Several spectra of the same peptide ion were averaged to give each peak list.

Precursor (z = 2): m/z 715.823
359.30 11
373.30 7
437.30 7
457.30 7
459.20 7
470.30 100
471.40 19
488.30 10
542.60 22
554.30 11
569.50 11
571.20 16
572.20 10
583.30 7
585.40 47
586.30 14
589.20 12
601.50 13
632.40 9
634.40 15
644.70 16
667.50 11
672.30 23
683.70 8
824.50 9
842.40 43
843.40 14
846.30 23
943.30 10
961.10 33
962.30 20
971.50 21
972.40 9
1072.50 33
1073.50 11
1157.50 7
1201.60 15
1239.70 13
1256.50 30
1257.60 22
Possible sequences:
- NDETEEQDPVVR (confidence 99%)
Modifications: none
Chemical formula: C57H91N17O26
Theoretical neutral mass: 1429.6321 Da
Explained intensity: 65%
Backbone bonds with an ion: 9 of 11
Species: Schizosaccharomyces pombe
Fragment assignments: y3 +VVR = 373.30, y4 +P = 470.30, y5 +D = 585.40, y7 +EQ = 842.40, y8 +E = 971.50, y9 +T = 1072.50, y10 +E = 1201.60, y10^2 = 601.50, b5 = 589.20, b7 +EQ = 846.30, b10 +DPV = 1157.50, b11 +V = 1256.50, y7-H2O = 824.50, b5-H2O = 571.20, b8-H2O = 943.30, y4+i = 471.40, y5+i = 586.30, y7+i = 843.40, y8+i = 972.40, y9+i = 1073.50, b11+i = 1257.60

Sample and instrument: Sample origin: Schizosaccharomyces pombe. Acquired with CID fragmentation. Fragment m/z values are accurate only to about 0.5.